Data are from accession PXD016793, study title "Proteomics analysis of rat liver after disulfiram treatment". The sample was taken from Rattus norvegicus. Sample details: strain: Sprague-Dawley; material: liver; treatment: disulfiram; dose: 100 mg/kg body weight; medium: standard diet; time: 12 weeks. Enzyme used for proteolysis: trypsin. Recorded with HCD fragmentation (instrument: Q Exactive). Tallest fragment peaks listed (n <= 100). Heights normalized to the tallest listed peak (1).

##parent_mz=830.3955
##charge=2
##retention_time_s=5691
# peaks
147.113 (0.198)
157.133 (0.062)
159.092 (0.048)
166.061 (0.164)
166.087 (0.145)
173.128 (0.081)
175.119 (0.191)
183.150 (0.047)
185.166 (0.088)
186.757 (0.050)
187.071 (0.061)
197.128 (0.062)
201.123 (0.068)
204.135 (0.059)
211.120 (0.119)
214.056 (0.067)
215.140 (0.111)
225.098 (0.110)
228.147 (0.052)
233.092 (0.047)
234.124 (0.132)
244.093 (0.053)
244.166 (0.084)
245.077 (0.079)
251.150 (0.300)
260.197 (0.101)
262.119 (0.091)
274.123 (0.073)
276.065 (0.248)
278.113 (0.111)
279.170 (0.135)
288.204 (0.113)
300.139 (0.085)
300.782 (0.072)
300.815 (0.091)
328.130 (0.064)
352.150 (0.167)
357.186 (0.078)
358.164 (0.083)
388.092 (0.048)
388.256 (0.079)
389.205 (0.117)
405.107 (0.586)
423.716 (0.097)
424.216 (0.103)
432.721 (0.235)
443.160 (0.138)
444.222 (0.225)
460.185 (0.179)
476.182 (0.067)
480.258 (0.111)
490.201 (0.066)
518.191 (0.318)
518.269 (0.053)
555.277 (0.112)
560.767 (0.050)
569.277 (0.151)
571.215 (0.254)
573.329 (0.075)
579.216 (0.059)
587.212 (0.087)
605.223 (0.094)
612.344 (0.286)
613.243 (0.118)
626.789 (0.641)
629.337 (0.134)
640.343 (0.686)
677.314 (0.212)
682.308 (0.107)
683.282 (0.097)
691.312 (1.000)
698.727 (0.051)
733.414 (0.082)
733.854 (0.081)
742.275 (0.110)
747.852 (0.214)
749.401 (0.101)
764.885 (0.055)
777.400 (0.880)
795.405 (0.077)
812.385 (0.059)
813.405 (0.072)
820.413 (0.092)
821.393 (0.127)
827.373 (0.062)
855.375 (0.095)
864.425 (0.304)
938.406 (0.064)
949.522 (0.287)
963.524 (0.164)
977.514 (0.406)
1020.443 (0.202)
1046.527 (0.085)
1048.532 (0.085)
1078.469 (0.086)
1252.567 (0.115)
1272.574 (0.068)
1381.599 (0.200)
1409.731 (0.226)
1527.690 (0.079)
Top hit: ARESPVHSIC(+57.02)DELF
Est. probability: 99%
Modified residues: carbamidomethylation on C10; Formula: C71H110N20O24S; Calculated monoisotopic mass: 1658.7723 Da; Intensity explained: 59%; Protein: Fructose-1,6-bisphosphatase 1 (Fbp1, P19112); Residues: 350-363; Protein's organism: Rattus norvegicus; Observed mass: 1658.776 Da
Fragment ions:
ion	m/z
y1	166.087
internal SI-CO	173.128
internal PV	197.128
internal SI	201.123
b2-NH3	211.120
internal HS	225.098
b2	228.147
internal DE	245.077
internal IC(+57.02)	274.123
internal C(+57.02)D	276.065
y2	279.170
b3	357.186
b7 2+	389.205
internal C(+57.02)DE	405.107
b8-H2O 2+	423.716
b8-H2O 2+ iso1	424.216
b8 2+	432.721
b4	444.222
internal SIC(+57.02)D	476.182
b9-H2O 2+	480.258
internal IC(+57.02)DE	518.191
b10-NH3 2+	560.767
b10 2+	569.277
a6	612.344
b11 2+	626.789
b6	640.343
b12-H2O 2+	682.308
y5	683.282
b12 2+	691.312
b13 2+	747.852
a7	749.401
b7	777.400
precursor-H2O 2+	821.393
b8	864.425
a9	949.522
b9	977.514
y8	1020.443
b11	1252.567
b12	1381.599